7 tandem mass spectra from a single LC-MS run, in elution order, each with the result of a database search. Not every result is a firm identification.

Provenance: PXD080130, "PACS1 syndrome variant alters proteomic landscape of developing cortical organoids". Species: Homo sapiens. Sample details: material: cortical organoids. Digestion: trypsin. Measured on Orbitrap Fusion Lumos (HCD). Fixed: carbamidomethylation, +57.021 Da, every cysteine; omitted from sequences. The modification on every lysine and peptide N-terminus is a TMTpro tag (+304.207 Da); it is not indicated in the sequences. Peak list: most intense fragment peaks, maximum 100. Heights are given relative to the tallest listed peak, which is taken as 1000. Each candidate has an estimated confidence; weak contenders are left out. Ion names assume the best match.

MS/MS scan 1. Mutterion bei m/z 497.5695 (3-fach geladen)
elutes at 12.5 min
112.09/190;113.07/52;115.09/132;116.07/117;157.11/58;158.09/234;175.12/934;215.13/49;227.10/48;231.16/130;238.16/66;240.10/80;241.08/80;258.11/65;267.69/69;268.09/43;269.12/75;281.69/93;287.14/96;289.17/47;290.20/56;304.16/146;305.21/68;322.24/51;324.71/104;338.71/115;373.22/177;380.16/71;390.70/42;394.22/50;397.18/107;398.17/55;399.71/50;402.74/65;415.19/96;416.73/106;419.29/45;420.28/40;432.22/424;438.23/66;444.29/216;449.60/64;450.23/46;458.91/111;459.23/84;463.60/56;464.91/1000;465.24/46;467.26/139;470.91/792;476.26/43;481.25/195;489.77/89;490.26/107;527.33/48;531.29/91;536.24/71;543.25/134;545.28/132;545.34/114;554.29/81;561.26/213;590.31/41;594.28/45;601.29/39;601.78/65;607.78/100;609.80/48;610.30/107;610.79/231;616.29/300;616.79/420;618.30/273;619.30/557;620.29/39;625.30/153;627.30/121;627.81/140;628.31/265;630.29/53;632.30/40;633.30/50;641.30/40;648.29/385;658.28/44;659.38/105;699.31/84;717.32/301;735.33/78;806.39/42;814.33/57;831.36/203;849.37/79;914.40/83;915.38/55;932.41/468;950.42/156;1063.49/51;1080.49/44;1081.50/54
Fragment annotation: 175.12 -> y(1); 304.16 -> y(2); 432.22 -> y(3); 561.26 -> y(4); 648.29 -> y(5); 231.16 -> b(1)++; 281.69 -> b(2)++; 338.71 -> b(3)++; 157.11 -> y(1)-H2O; 158.09 -> y(1)-NH3; 287.14 -> y(2)-NH3; 415.19 -> y(3)-NH3; 543.25 -> y(4)-H2O; 630.29 -> y(5)-H2O; 717.32 -> y(6)-H3PO4; 831.36 -> y(7)-H3PO4; 932.41 -> y(8)-H3PO4; 545.34 -> b(2)-NH3; 659.38 -> b(3)-NH3; 373.22 -> b(4)-H3PO4++; 416.73 -> b(5)-H3PO4++; 481.25 -> b(6)-H3PO4++; 545.28 -> b(7)-H3PO4++; 609.80 -> b(8)-H3PO4++; 464.91 -> prec-H3PO4+++; 240.10 -> internal EQ-H2O; 258.11 -> internal EQ; 112.09 -> immonium R-NH3; 305.21 -> cleaved tag
Possible identities:
#1 RTNS(ph)SEQER (prob. 98%)
Elemental formula: C49[13C]7H97N18[15N]2O25P; Bond coverage: 8 of 8; Protein: WD repeat-containing protein 37 (WDR37, Q9Y2I8)

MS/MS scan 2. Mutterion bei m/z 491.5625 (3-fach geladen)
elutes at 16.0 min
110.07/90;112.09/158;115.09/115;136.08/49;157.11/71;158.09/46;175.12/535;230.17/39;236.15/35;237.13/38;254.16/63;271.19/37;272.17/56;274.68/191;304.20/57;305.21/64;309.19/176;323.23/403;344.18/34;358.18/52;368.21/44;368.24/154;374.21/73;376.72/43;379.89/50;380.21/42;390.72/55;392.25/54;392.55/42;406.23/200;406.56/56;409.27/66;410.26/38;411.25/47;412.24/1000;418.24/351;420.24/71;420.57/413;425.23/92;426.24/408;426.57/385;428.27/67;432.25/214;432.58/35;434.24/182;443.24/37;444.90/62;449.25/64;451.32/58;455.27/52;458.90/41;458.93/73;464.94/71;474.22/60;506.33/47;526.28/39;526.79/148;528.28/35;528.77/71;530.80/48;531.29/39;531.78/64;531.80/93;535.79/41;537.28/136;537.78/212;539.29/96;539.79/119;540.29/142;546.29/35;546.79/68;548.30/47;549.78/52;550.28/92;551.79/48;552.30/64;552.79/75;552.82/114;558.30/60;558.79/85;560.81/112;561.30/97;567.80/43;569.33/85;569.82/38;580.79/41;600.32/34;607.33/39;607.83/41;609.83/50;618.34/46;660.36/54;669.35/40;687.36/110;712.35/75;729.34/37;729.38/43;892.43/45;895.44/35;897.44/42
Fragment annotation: 175.12 -> y(1); 428.27 -> y(3); 392.25 -> b(1); 274.68 -> b(2)++; 358.18 -> b(3)++; 157.11 -> y(1)-H2O; 158.09 -> y(1)-NH3; 410.26 -> y(3)-H2O; 411.25 -> y(3)-NH3; 660.36 -> y(5)-H3PO4; 309.19 -> b(3)-H3PO4++; 390.72 -> b(4)-H3PO4++; 474.22 -> b(5)-H3PO4++; 687.36 -> a(3); 458.90 -> prec-H3PO4+++; 112.09 -> immonium R-NH3; 136.08 -> immonium Y; 305.21 -> cleaved tag
Possible identities:
#1 SRS(ph)YS(ph)PRR (prob. 90%)
Elemental formula: C49[13C]7H96N18[15N]2O22P2; Bond coverage: 5 of 7

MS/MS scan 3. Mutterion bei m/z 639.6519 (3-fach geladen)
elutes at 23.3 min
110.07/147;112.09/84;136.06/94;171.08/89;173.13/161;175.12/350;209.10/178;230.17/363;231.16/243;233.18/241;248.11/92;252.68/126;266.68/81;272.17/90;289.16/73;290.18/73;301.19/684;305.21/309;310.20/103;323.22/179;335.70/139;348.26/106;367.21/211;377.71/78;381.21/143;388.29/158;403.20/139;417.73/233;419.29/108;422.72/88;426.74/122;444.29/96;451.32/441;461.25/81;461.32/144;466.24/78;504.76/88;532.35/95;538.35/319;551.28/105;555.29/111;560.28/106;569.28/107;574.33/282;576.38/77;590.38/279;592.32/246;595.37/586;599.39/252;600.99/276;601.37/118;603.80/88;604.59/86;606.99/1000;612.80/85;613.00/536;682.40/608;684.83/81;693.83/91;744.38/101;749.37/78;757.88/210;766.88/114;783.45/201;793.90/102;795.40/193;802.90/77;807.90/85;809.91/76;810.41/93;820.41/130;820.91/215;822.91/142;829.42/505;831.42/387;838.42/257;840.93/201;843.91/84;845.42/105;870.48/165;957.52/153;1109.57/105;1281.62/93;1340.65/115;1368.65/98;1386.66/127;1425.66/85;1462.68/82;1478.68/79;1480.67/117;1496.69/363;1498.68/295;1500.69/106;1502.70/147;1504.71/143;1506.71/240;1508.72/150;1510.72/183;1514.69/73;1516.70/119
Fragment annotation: 451.32 -> y(1); 538.35 -> y(2); 595.37 -> y(3); 682.40 -> y(4); 783.45 -> y(5); 870.48 -> y(6); 957.52 -> y(7); 461.32 -> b(1); 231.16 -> b(1)++; 532.35 -> b(2); 266.68 -> b(2)++; 426.74 -> y(6)-H2O++; 601.37 -> b(3)-H3PO4; 301.19 -> b(3)-H3PO4++; 381.21 -> b(4)-H3PO4++; 569.28 -> b(8)-H3PO4++; 612.80 -> b(9)-H3PO4++; 1281.62 -> b(10)-H3PO4; 1368.65 -> b(11)-H3PO4; 684.83 -> b(11)-H3PO4++; 606.99 -> prec-H3PO4+++; 112.09 -> immonium R-NH3; 305.21 -> cleaved tag
Possible identities:
#1 RAS(ph)CTSSTSGSK (prob. 98%)
Elemental formula: C61[13C]14H132N19[15N]4O30PS; Bond coverage: 9 of 11; Protein: Glycogen [starch] synthase, muscle (GYS1, P13807)

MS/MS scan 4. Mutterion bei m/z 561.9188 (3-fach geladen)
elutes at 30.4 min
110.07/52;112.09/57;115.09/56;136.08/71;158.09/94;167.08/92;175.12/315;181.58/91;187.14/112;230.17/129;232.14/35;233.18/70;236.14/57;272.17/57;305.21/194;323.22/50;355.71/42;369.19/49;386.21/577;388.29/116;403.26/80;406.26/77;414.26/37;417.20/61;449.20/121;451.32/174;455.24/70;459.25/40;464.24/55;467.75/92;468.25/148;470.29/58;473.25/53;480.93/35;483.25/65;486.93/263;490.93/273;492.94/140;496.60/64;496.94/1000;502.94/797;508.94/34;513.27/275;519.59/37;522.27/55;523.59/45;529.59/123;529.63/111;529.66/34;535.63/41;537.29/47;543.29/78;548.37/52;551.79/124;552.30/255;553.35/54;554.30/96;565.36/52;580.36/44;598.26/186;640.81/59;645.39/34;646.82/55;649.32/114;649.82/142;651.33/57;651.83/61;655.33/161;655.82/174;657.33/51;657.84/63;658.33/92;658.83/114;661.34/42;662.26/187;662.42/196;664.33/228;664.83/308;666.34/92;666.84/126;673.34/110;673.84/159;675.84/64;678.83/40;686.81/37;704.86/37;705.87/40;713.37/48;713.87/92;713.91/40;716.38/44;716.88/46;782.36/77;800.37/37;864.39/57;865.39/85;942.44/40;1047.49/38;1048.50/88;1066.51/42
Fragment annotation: 175.12 -> y(1); 232.14 -> y(2); 386.21 -> y(4); 406.26 -> b(1); 158.09 -> y(1)-NH3; 369.19 -> y(4)-NH3; 455.24 -> y(5)-H3PO4; 554.30 -> y(6)-H3PO4; 355.71 -> y(7)-H3PO4++; 467.75 -> b(6)-H3PO4++; 112.09 -> immonium R-NH3; 305.21 -> cleaved tag
Possible identities:
#1 TS(ph)SSERVS(ph)PGGR (prob. 45%)
#2 TSS(ph)SERVS(ph)PGGR (prob. 25%)
#3 TSSS(ph)ERVS(ph)PGGR (prob. 15%)
Protein: Echinoderm microtubule-associated protein-like 1 (EML1, O00423)

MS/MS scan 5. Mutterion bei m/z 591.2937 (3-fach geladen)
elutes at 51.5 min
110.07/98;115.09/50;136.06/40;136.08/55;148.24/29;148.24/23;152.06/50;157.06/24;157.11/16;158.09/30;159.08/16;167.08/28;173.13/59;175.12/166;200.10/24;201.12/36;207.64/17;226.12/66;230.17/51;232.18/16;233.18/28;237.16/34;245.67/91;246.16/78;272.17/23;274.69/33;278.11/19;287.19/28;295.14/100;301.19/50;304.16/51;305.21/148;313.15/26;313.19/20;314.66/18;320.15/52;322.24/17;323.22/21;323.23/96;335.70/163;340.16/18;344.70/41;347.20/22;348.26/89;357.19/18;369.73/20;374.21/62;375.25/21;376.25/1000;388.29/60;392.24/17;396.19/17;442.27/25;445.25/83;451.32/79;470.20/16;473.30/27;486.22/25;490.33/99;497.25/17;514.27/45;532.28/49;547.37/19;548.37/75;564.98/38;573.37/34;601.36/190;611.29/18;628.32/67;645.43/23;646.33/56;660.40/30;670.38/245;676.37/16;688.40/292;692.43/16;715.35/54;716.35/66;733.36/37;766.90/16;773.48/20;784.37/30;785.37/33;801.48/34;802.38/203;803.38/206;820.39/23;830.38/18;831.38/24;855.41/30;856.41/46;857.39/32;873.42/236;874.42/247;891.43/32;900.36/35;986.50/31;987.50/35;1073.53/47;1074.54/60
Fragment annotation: 175.12 -> y(1); 246.16 -> y(2); 374.21 -> y(3); 445.25 -> y(4); 532.28 -> y(5); 646.33 -> y(6); 733.36 -> y(7); 900.36 -> y(8); 376.25 -> b(1); 473.30 -> b(2); 601.36 -> b(3); 688.40 -> b(4); 801.48 -> b(5); 157.11 -> y(1)-H2O; 158.09 -> y(1)-NH3; 357.19 -> y(3)-NH3; 514.27 -> y(5)-H2O; 628.32 -> y(6)-H2O; 314.66 -> y(6)-H2O++; 715.35 -> y(7)-H2O; 802.38 -> y(8)-H3PO4; 873.42 -> y(9)-H3PO4; 986.50 -> y(10)-H3PO4; 1073.53 -> y(11)-H3PO4; 670.38 -> b(4)-H2O; 348.26 -> a(1); 573.37 -> a(3); 660.40 -> a(4); 773.48 -> a(5); 159.08 -> internal SA; 173.13 -> internal SL-CO; 200.10 -> internal AQ; 201.12 -> internal SL; 226.12 -> internal PQ; 295.14 -> internal PQS-H2O; 313.15 -> internal PQS; 305.21 -> cleaved tag; 803.38 -> y(8)-H3PO4 M+1; 874.42 -> y(9)-H3PO4 M+1; 987.50 -> y(10)-H3PO4 M+1; 1074.54 -> y(11)-H3PO4 M+1
Possible identities:
#1 APQSLAS(ph)SNSAQAR (prob. 55%)
#2 APQSLASS(ph)NSAQAR (prob. 35%)
#3 APQSLASSNS(ph)AQAR (prob. 5%)
Protein: Neuronal migration protein doublecortin (DCX, O43602)

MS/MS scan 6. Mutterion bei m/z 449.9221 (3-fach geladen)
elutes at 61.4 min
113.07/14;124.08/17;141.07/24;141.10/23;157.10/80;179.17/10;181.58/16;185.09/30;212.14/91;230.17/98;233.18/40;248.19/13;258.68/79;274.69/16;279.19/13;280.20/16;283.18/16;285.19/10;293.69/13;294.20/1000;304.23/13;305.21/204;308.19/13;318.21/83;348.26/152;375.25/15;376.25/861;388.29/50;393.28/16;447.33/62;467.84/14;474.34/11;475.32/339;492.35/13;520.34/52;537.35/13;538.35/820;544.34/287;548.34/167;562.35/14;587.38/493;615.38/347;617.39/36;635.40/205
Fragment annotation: 538.35 -> y(2); 635.40 -> y(3); 318.21 -> y(3)++; 376.25 -> b(1); 475.32 -> b(2); 520.34 -> y(2)-H2O; 617.39 -> y(3)-H2O; 544.34 -> b(3)-H3PO4; 615.38 -> b(4)-H3PO4; 348.26 -> a(1); 447.33 -> a(2); 157.10 -> internal PS-CO; 185.09 -> internal PS; 305.21 -> cleaved tag
Possible identities:
#1 AVS(ph)APSK (prob. 99%)
Elemental formula: C44[13C]14H101N10[15N]4O19P; Bond coverage: 4 of 6; Protein: Rho guanine nucleotide exchange factor TIAM1 (TIAM1, Q13009)

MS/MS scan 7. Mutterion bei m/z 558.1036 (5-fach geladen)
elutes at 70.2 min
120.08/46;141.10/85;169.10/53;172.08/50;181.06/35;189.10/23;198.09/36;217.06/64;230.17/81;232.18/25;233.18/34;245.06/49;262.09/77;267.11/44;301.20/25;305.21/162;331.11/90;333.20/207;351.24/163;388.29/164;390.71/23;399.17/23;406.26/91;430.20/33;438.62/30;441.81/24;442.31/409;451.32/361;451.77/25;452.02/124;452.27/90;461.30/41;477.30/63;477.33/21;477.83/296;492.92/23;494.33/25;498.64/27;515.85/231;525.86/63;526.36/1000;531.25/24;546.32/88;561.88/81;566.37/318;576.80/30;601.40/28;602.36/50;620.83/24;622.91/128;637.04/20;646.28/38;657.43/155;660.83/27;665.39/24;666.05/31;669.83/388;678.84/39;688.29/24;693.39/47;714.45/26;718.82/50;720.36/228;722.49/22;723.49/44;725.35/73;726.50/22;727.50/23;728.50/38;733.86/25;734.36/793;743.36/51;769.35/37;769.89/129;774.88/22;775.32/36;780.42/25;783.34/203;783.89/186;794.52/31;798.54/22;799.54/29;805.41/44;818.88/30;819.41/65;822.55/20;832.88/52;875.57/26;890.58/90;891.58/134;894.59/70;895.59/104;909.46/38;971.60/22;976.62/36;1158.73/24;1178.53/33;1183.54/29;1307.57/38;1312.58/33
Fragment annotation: 451.32 -> y(1); 442.31 -> y(2)++; 477.83 -> y(3)++; 526.36 -> y(4)++; 351.24 -> y(4)+++; 561.88 -> y(5)++; 637.04 -> y(12)+++; 666.05 -> y(13)+++; 406.26 -> b(1); 477.30 -> b(2); 718.82 -> b(10)++; 783.34 -> b(11)++; 832.88 -> b(12)++; 546.32 -> b(3)-H3PO4; 693.39 -> b(4)-H3PO4; 780.42 -> b(5)-H3PO4; 909.46 -> b(6)-H3PO4; 576.80 -> b(8)-H3PO4++; 669.83 -> b(10)-H3PO4++; 734.36 -> b(11)-H3PO4++; 783.89 -> b(12)-H3PO4++; 819.41 -> b(13)-H3PO4++; 141.10 -> internal AP-CO; 169.10 -> internal AP; 430.20 -> internal SRAD; 601.40 -> internal PAK; 120.08 -> immonium F; 305.21 -> cleaved tag
Possible identities:
#1 TAS(ph)FSESRADEVAPAKK (prob. 85%)
#2 TASFS(ph)ESRADEVAPAKK (prob. 15%)
Elemental formula: C100[13C]21H200N25[15N]6O40P; Bond coverage: 11 of 16; Protein: ATP-citrate synthase (ACLY, P53396)